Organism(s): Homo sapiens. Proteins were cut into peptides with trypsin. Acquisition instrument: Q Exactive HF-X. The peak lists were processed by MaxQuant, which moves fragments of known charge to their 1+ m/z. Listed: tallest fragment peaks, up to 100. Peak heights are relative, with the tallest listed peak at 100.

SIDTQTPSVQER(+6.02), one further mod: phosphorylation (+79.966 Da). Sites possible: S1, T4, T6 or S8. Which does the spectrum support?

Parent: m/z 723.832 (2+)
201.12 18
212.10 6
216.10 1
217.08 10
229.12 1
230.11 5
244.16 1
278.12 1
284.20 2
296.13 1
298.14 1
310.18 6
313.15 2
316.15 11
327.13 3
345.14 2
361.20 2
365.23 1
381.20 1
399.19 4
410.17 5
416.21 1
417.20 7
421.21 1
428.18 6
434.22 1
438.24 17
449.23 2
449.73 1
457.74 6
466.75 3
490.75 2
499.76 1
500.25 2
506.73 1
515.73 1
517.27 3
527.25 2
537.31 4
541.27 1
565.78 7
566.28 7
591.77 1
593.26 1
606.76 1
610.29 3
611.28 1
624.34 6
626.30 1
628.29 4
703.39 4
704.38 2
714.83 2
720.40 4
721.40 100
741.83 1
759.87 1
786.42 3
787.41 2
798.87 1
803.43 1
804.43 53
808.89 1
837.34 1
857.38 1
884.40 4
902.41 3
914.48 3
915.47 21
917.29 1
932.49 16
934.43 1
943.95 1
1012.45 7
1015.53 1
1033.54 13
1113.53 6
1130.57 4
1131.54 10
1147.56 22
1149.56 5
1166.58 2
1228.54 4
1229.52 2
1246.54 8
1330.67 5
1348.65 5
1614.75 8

b4 at 417.20 and y7 at 902.41 can be matched with the modification on T6, but not with it on T4. Placement on T6 fits y6++ at 361.20, y5 at 624.34 and y6 at 721.40; placement on S8 does not. b2 at 201.12, b3 at 316.15 and y10 at 1246.54 can be matched with the modification on T6, but not with it on S1. It is on T6, making the peptide SIDTQT(+79.97)PSVQER(+6.02).

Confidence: almost certain
Labelled peaks: 201.12 = b2, 212.10 = int TQ-H2O, 217.08 = int DT, 229.12 = int ID, 230.11 = int TQ, 298.14 = b3-H2O, 310.18 = y2, 316.15 = b3, 327.13 = int DTQ-H2O, 345.14 = int DTQ, 361.20 = y6++, 399.19 = b4-H2O, 417.20 = b4, 421.21 = y3-NH3, 438.24 = y3, 466.75 = y8-H3PO4++, 506.73 = y8-H2O++, 517.27 = y9-H3PO4++, 527.25 = b5-H2O, 537.31 = y4, 624.34 = y5, 628.29 = b6-H3PO4, 703.39 = y6-H2O, 704.38 = y6-NH3, 714.83 = precursor-H2O++, 721.40 = y6, 804.43 = y7-H3PO4, 884.40 = y7-H2O, 902.41 = y7, 932.49 = y8-H3PO4, 1012.45 = y8-H2O, 1033.54 = y9-H3PO4, 1228.54 = y10-H2O, 1229.52 = y10-NH3, 1246.54 = y10